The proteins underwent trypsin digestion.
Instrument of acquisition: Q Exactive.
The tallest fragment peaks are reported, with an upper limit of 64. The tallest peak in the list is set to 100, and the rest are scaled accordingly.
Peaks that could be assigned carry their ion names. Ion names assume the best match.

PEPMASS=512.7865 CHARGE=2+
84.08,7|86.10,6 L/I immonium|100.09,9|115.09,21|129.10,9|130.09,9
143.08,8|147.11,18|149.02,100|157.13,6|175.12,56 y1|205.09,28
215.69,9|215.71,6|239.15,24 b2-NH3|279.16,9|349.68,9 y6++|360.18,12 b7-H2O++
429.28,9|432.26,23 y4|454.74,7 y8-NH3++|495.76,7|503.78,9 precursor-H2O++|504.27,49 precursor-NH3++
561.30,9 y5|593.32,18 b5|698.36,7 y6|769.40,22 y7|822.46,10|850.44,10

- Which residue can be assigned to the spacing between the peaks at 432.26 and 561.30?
  The interval measures 129.04 and matches glutamate (E), residue mass 129.04.

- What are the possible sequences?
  {"VRAHEGSLR": 0.99}

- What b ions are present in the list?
  b5.

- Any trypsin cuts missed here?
  Missed sites: 1, after R2.

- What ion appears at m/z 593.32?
  m/z 593.32 is identified as b5, representing the first 5 residues (VRAHE), charge 1+.

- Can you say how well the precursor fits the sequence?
  Taking 512.7860 as the calculated m/z, the error equals +1.0 ppm.